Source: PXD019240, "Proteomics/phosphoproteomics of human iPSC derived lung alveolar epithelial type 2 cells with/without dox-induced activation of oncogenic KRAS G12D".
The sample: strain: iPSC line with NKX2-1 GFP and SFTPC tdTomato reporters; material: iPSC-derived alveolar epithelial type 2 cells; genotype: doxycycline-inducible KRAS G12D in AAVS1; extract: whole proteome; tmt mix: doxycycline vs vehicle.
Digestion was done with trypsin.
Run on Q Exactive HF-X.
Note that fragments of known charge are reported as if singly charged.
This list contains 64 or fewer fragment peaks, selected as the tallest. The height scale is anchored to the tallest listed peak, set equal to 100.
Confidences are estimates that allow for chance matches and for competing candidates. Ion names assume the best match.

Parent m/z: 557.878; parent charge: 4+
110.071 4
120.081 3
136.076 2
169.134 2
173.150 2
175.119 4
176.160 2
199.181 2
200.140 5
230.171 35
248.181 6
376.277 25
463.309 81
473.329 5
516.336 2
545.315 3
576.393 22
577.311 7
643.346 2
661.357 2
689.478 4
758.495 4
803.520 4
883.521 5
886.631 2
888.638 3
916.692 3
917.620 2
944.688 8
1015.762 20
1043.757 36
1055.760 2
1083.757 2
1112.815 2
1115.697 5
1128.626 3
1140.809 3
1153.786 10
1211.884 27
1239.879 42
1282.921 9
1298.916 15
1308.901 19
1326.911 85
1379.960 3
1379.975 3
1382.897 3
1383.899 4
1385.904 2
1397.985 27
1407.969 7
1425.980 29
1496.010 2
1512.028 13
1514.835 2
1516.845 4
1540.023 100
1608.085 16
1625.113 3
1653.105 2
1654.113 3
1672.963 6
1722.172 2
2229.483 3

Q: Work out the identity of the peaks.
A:
  376.277 y1 +K[TMT6plex]
  463.309 y2 +S
  576.393 y3 +L
  689.478 y4 +L
  803.520 y5 +N
  944.688 b2 +[TMT6plex]-K[TMT6plex]K[TMT6plex]
  1043.757 b3 +V
  1140.809 b4 +P
  1239.879 b5 +V
  1326.911 b6 +S
  1425.980 b7 +V
  1540.023 b8 +N
  1653.105 b9 +L
  1308.901 b6-18
  1407.969 b7-18
  916.692 a2
  1015.762 a3
  1112.815 a4
  1211.884 a5
  1298.916 a6
  1397.985 a7
  1512.028 a8
  1625.113 a9
  230.171 whole tag
  1654.113 b9 iso1

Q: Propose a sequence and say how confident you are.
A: [TMT6plex]-K[TMT6plex]K[TMT6plex]VPVSVNLLSK[TMT6plex] (prob. 0.99)

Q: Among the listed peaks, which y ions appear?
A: y1, y2, y3, y4 and y5.

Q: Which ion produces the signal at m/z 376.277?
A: The ion y1 accounts for m/z 376.277: the last residue (K), charge 1+.

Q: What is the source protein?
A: Ribosomal L1 domain-containing protein 1 (RSL1D1, O76021), residues 177 to 188.

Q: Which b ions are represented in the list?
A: b2, b3, b4, b5, b6, b7, b8 and b9.